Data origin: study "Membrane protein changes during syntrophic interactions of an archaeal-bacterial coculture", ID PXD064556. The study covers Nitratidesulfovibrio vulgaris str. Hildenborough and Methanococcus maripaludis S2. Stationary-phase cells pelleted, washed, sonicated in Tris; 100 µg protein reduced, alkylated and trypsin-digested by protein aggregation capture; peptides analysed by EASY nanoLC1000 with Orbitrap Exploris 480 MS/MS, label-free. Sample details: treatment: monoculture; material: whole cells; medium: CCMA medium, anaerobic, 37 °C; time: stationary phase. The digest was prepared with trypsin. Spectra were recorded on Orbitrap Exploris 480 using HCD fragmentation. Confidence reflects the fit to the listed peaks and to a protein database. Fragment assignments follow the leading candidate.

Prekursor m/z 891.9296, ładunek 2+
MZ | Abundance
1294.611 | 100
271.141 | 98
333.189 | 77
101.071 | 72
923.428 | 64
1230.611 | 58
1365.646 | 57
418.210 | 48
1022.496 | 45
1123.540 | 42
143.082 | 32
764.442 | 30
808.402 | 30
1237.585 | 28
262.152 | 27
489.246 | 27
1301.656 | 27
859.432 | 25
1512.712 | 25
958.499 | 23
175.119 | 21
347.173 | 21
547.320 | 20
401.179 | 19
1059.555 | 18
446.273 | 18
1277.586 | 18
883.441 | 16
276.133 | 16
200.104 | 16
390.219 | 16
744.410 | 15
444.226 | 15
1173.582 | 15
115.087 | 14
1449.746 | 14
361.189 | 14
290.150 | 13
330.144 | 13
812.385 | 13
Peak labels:
mz,ion
101.07,Imm-Q
115.09,a2
143.08,b2
175.12,y1
200.10,internal-AQ
262.15,y2
271.14,b3
276.13,internal-QF
333.19,y3
347.17,internal-AQF
401.18,b4-NH3
418.21,b4
446.27,y4
489.25,b5
547.32,y5
808.40,y7
812.39,y15-NH3++
859.43,y8-CH4SO
923.43,y8
958.50,y9-CH4SO
1022.50,y9
1123.54,y10
1173.58,y11-CH4SO
1230.61,y12-CH4SO
1237.59,y11
1277.59,y12-NH3
1294.61,y12
1301.66,y13-CH4SO
1365.65,y13
1512.71,y14
Top hit: AAQFAGNTVDNM(+15.99)TIASR - almost certain, 99%
Mods: oxidation on M12
Chemical formula: C73H119N23O27S
Calculated mass: 1781.8366 Da
Intensity explained: 87%
Protein: 3-isopropylmalate dehydratase large subunit (leuC, Q6LY44)
Stretches of unproven order: N11-M12